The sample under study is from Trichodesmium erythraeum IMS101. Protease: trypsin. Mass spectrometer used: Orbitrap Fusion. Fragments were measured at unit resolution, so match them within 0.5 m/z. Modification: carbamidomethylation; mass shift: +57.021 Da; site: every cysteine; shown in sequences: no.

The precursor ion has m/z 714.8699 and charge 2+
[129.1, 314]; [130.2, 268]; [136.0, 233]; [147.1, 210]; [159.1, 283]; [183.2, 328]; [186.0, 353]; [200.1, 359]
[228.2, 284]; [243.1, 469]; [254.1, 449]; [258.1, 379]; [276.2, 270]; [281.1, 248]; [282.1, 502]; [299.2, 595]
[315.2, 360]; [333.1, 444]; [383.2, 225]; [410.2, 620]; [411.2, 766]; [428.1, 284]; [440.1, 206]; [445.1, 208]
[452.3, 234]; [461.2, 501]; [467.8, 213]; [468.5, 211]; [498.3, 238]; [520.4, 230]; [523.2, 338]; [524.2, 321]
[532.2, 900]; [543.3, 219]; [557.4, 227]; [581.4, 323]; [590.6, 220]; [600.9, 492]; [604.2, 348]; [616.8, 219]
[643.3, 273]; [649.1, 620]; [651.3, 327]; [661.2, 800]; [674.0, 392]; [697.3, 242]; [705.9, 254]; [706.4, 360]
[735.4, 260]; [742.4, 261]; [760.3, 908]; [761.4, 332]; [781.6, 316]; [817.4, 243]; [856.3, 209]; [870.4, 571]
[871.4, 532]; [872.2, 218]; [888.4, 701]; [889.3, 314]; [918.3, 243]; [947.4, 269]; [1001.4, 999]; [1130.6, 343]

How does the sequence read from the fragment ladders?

The precursor has m/z 714.8699 and charge 2+, which gives a neutral mass of 1427.725 Da.

Series: y; read from: C-terminus; start: water plus a proton (19.018):
y1 147.1: +128.1 = K/Q
y2 276.2: +129.1 = E
y3 333.1: +56.9 = G
y? 461.2: +128.1 = a mass that would fit K/Q, or A + G
y? 532.2: +71.0 = A
y? 661.2: +129.0 = E
y? 760.3: +99.1 = V
y? 888.4: +128.1 = K/Q
y? 1001.4: +113.0 = L/I
y? 1130.6: +129.2 = E
Interval from the last y ion to the full peptide (MH+): 298.1 = residues not identified by this step

b series, reading in from the N-terminus, initial value a proton (1.007):
b2 186.0: +185.0 = a mass that would fit A + N, or G + K/Q
b3 299.2: +113.2 = L/I
b4 428.1: +128.9 = E

These steps get as far as <185.0>LEL(K/Q)VEA<128.1>GE(K/Q), leaving the gaps open. I and L are not distinguished.

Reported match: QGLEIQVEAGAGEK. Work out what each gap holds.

185.0 Da is QG, whose residues add up to 185.080.
128.1 Da is GA, whose residues add up to 128.059.
The peptide's calculated mass is 1427.726 Da.

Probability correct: 0.99
Marked peaks: y1-H2O 129.1; y1 147.1; b2 186.0; y2 276.2; b3-H2O 281.1; b3-NH3 282.1; b3 299.2; y3 333.1; b4-H2O 410.2; b4 428.1; y5 461.2; b5-H2O 523.2; y6 532.2; y7-H2O 643.3; b6-H2O or y13++ 651.3; y7 661.2; parent-H2O++ 705.9; y8-H2O 742.4; y8 760.3; y8 M+1 761.4; y9 888.4; y9 M+1 889.3; y10 1001.4; y11 1130.6